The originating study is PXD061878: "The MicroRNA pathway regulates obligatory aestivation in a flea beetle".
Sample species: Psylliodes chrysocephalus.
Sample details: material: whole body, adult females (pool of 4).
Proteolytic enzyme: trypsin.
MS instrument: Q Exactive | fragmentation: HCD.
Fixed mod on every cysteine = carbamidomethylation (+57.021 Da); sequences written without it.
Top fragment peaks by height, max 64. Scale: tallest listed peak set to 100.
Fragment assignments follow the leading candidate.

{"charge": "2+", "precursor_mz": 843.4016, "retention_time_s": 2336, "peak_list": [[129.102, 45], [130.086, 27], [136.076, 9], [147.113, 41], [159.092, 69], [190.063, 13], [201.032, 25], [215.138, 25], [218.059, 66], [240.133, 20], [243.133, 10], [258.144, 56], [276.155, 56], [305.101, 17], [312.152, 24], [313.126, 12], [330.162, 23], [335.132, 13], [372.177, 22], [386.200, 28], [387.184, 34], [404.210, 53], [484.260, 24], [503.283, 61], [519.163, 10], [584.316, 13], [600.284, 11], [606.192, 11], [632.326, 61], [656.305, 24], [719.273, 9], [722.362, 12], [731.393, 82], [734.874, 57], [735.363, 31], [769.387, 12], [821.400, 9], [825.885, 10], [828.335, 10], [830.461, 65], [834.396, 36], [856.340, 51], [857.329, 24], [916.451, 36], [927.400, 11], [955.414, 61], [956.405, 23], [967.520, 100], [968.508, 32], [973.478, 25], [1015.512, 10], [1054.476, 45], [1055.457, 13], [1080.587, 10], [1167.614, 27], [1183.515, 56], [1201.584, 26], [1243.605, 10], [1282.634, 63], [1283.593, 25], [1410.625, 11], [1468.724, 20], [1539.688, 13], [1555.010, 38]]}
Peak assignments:
ion	m/z
y1	147.113
y2	276.155
y3	404.210
y4	503.283
y5	632.326
y6	731.393
y7	830.461
y8	967.520
y8(2+)	484.260
y9	1080.587
y10	1167.614
y10(2+)	584.316
y12	1468.724
y12(2+)	734.874
b2	218.059
b4	519.163
b5	606.192
b6	719.273
b7	856.340
b8	955.414
b9	1054.476
b10	1183.515
b12	1410.625
b13	1539.688
y1-18	129.102
y1-17	130.086
y2-18	258.144
y3-18	386.200
y3-17	387.184
a2	190.063
precursor-18(2+)	834.396
immonium W	159.092
Best candidate: GCWDSLHVVEVQEK - 99%
PTMs: only the fixed ones | Calculated mass: 1684.7879 Da | Error: +0.4 ppm | Intensity explained: 67% | Backbone bonds with an ion: 11 of 13 | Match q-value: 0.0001 | Organism: Psylliodes chrysocephalus | Order taken from the database: G1-C2, W3-D4